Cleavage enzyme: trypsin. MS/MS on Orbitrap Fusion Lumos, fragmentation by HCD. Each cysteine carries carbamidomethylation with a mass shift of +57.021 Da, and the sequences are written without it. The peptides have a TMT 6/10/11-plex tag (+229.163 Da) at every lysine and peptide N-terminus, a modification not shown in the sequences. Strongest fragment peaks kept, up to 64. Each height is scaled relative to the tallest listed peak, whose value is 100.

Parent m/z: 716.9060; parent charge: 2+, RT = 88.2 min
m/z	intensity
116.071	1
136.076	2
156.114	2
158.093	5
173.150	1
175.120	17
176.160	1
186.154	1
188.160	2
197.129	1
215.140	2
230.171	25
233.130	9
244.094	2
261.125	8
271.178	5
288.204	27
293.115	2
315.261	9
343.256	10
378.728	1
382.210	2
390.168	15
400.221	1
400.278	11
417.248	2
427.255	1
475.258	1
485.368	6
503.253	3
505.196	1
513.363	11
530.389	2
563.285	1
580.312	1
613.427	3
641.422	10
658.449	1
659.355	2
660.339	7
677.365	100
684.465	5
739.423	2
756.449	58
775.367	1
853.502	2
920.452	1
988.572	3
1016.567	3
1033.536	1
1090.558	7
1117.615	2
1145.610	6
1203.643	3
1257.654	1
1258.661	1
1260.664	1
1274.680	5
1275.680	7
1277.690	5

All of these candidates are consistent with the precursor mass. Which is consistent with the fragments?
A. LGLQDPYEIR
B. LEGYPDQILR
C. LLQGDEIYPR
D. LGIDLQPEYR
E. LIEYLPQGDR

Candidate A, LGLQDPYEIR. For the b and y ions, the match counts are 16 for A, 5 for B, 6 for C, 7 for D and 3 for E.

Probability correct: 99%
Fragment matches: 175.12 is y1, 288.20 is y2, 417.25 is y3, 580.31 is y4, 677.37 is y5, 920.45 is y7, 1033.54 is y8, 1090.56 is y9, 343.26 is b1, 400.28 is b2, 513.36 is b3, 641.42 is b4, 756.45 is b5, 853.50 is b6, 1016.57 is b7, 1145.61 is b8, 158.09 is y1-NH3, 271.18 is y2-NH3, 400.22 is y3-NH3, 563.29 is y4-NH3, 659.36 is y5-H2O, 660.34 is y5-NH3, 775.37 is y6-NH3, 739.42 is b5-NH3, 315.26 is a1, 485.37 is a3, 613.43 is a4, 988.57 is a7, 1117.62 is a8, 233.13 is internal PY-CO, 244.09 is internal QD, 261.13 is internal PY, 293.12 is internal YE, 390.17 is internal PYE, 503.25 is internal PYEI, 505.20 is internal DPYE, 136.08 is imm(Y), 230.17 is tag ion